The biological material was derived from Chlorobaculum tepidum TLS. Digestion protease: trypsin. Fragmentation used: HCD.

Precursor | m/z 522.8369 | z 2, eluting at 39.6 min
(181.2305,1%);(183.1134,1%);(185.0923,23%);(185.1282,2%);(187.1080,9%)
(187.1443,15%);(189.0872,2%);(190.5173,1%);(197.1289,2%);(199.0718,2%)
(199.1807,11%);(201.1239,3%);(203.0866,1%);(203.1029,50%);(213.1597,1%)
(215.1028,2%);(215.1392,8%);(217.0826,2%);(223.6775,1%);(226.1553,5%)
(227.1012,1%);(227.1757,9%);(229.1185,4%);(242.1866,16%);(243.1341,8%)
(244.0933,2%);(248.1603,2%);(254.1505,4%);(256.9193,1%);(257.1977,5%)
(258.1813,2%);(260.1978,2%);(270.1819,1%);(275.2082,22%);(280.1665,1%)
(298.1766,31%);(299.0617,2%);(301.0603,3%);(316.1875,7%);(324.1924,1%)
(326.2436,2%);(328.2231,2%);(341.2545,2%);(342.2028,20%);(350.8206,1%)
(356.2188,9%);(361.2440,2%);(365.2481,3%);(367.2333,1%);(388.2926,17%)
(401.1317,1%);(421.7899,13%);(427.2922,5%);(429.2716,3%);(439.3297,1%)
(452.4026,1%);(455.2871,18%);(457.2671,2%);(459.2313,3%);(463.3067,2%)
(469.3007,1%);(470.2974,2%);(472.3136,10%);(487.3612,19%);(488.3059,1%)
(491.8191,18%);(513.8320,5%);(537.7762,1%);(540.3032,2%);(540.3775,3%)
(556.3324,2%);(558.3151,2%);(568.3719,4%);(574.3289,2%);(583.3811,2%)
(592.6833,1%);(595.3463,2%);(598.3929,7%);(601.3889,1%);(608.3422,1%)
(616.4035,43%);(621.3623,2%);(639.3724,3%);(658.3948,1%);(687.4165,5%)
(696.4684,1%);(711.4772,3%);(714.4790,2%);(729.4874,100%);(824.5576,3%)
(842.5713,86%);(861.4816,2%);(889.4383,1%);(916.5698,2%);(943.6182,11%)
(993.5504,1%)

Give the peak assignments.
275.2082,y2
388.2926,y3
487.3612,y4
616.4035,y5
729.4874,y6
365.2481,y6++
842.5713,y7
421.7899,y7++
943.6182,y8
472.3136,y8++
203.1029,b2
316.1875,b3
429.2716,b4
558.3151,b5
257.1977,y2-H2O
258.1813,y2-NH3
598.3929,y5-H2O
711.4772,y6-H2O
824.5576,y7-H2O
463.3067,y8-H2O++
185.0923,b2-H2O
298.1766,b3-H2O
540.3032,b5-H2O
639.3724,b6-H2O
513.8320,prec-H2O++
187.1443,int TI-CO
197.1289,int TI-H2O
199.1807,int IL-CO
201.1239,int EV-CO
213.1597,int VL
215.1392,int TI
227.1757,int IL
229.1185,int EV
242.1866,int LK
243.1341,int LE
324.1924,int LEV-H2O
328.2231,int TIL
341.2545,int VLK
342.2028,int LEV
356.2188,int ILE
455.2871,int ILEV
457.2671,int TILE
470.2974,int EVLK

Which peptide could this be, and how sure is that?
TTILEVLKK (99%)

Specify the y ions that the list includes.
y2, y3, y4, y5, y6, y7 and y8.